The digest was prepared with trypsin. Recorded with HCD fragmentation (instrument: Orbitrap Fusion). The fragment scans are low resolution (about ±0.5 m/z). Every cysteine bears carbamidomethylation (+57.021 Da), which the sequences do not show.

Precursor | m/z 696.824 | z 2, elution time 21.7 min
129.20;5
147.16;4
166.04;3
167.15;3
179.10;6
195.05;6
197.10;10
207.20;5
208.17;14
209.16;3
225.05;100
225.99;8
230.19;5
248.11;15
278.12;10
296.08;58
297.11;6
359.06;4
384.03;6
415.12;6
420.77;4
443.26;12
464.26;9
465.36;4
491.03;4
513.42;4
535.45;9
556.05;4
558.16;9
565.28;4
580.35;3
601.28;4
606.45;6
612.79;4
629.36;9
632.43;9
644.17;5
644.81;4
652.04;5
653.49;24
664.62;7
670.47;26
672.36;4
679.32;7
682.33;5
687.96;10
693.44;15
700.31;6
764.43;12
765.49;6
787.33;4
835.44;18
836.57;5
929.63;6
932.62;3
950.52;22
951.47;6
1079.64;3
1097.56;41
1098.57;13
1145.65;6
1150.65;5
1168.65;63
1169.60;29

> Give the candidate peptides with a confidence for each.
SHAFDAASAASETK (0.99)

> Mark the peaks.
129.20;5 y1-H2O
147.16;4 y1
166.04;3 none
167.15;3 none
179.10;6 none
195.05;6 none
197.10;10 a2
207.20;5 b2-H2O
208.17;14 b2-NH3
209.16;3 none
225.05;100 b2
225.99;8 none
230.19;5 y2-H2O
248.11;15 y2
278.12;10 b3-H2O
296.08;58 b3
297.11;6 none
359.06;4 none
384.03;6 none
415.12;6 none
420.77;4 none
443.26;12 b4
464.26;9 y4
465.36;4 none
491.03;4 none
513.42;4 none
535.45;9 y5
556.05;4 none
558.16;9 b5
565.28;4 none
580.35;3 none
601.28;4 a6
606.45;6 y6
612.79;4 none
629.36;9 b6
632.43;9 none
644.17;5 none
644.81;4 none
652.04;5 none
653.49;24 y13++
664.62;7 none
670.47;26 none
672.36;4 a7
679.32;7 none
682.33;5 b7-H2O
687.96;10 prec-H2O++
693.44;15 y7
700.31;6 b7
764.43;12 y8
765.49;6 y8 iso1
787.33;4 b8
835.44;18 y9
836.57;5 y9 iso1
929.63;6 none
932.62;3 none
950.52;22 y10
951.47;6 y10 iso1
1079.64;3 y11-H2O
1097.56;41 y11
1098.57;13 y11 iso1
1145.65;6 b12
1150.65;5 y12-H2O
1168.65;63 y12
1169.60;29 y12 iso1

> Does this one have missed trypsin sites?
Count: 0.

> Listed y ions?
y1, y2, y4, y5, y6, y7, y8, y9, y10, y11, y12 and y13.

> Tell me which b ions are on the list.
b2, b3, b4, b5, b6, b7, b8 and b12.

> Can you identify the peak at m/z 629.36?
Assignment for m/z 629.36: b6, i.e. the first 6 residues (SHAFDA), charge 1+.